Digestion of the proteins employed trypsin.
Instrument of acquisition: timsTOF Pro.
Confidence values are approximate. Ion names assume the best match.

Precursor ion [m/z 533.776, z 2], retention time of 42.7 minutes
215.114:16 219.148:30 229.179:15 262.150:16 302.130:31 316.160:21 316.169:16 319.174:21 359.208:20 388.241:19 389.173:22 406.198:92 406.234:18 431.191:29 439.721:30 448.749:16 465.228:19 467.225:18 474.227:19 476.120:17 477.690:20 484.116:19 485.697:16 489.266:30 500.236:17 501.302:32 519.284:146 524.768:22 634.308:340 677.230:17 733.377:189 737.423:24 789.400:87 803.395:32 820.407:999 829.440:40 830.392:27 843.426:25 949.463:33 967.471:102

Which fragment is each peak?
a2: 219.148
y2: 262.150
internal SVD: 302.130
b3-H2O: 316.169
y3: 319.174
y4-NH3: 389.173
y4: 406.198
y5: 519.284
prec-H2O(2+): 524.768
y6: 634.308
y7: 733.377
y8-NH3: 803.395
y8: 820.407
y9-H2O: 949.463
y9: 967.471

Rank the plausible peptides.
VFSVDISGSR
Confidence: 0.99
Next best: none close

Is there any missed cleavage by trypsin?
No.